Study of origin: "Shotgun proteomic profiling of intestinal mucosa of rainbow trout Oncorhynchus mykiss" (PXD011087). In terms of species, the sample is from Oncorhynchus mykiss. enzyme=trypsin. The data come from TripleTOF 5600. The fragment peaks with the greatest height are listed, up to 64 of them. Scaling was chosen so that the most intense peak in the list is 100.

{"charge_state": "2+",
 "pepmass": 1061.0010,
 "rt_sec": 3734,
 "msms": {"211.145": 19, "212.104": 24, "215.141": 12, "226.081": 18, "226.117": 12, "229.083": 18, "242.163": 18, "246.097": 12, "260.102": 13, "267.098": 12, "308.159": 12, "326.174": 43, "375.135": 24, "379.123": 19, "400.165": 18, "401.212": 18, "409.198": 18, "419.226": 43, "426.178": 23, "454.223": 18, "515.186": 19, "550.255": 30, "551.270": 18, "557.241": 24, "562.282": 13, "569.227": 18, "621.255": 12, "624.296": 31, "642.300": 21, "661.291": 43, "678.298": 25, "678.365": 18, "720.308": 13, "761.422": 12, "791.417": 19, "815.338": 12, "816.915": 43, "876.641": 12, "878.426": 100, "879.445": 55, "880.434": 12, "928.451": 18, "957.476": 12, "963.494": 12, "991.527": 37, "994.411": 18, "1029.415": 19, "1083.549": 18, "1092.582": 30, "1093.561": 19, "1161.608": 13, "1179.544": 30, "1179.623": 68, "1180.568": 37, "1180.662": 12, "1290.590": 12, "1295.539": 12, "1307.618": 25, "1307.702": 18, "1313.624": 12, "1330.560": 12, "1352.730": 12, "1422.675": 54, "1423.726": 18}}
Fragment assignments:
y4: 419.226
y5: 550.255
y7: 791.417
y8: 878.426
y9: 991.527
y10: 1092.582
y11: 1179.623
y13: 1422.675
y15(2+): 816.915
b4: 375.135
b10: 1029.415
y4-18: 401.212
y6-17: 661.291
y11-18: 1161.608
int PLD: 326.174
Ranking:
1) GGMENPLDQSTISLQMGTNK: secure, 99%
Modified residues: none | Chemical formula: C86H145N25O33S2 | Intensity explained: 40% | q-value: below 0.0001 | Order not fixed by the main ion series: G1-E4, P6-L7, D8-Q9, L14-Q15, G17-K20